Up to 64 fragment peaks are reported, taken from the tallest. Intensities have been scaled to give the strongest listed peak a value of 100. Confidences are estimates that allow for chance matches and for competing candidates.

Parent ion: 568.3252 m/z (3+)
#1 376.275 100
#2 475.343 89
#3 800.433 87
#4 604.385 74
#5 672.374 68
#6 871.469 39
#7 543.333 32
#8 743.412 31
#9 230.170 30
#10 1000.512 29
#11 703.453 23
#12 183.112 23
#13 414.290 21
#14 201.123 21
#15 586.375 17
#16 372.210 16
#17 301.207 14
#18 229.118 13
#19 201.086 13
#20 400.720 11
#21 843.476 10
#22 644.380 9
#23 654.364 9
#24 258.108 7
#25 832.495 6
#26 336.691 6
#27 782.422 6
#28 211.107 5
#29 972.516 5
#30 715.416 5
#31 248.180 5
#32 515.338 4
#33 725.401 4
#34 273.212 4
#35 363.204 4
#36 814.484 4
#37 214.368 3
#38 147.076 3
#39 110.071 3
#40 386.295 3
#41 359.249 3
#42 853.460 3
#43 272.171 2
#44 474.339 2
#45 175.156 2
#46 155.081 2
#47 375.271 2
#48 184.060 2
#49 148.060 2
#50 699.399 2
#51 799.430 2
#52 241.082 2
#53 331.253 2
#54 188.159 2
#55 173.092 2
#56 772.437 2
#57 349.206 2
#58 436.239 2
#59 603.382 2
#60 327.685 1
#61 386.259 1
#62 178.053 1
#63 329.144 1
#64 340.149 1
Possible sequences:
1. [+229.1629]-ALEEAGAEVEVK[+229.1629]	confident
Mods: a TMT 6/10/11-plex tag on the N-terminus and a TMT 6/10/11-plex tag on K12 | Chemical formula: C69[13C]8H129N15[15N]2O25 | Calculated monoisotopic mass: 1701.9555 Da | Bond coverage: 11 of 11 | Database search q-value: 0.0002
Peak identities: 173.092 -> EA-CO internal, 201.086 -> EA internal, 201.123 -> EV-CO internal, 211.107 -> EV-H2O internal, 229.118 -> EV internal, 230.170 -> whole tag, 258.108 -> EAG internal, 273.212 -> a1, 301.207 -> b1, 329.144 -> EAGA internal, 359.249 -> y1-NH3, 376.275 -> y1, 386.295 -> a2, 414.290 -> b2, 475.343 -> y2, 515.338 -> a3, 543.333 -> b3, 586.375 -> y3-H2O, 604.385 -> y3, 644.380 -> a4, 654.364 -> b4-H2O, 672.374 -> b4, 703.453 -> y4, 715.416 -> a5, 725.401 -> b5-H2O, 743.412 -> b5, 772.437 -> a6, 782.422 -> b6-H2O, 800.433 -> b6, 814.484 -> y5-H2O, 832.495 -> y5, 843.476 -> a7, 853.460 -> b7-H2O, 871.469 -> b7, 972.516 -> a8, 1000.512 -> b8

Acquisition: Proteins were cut into peptides with trypsin.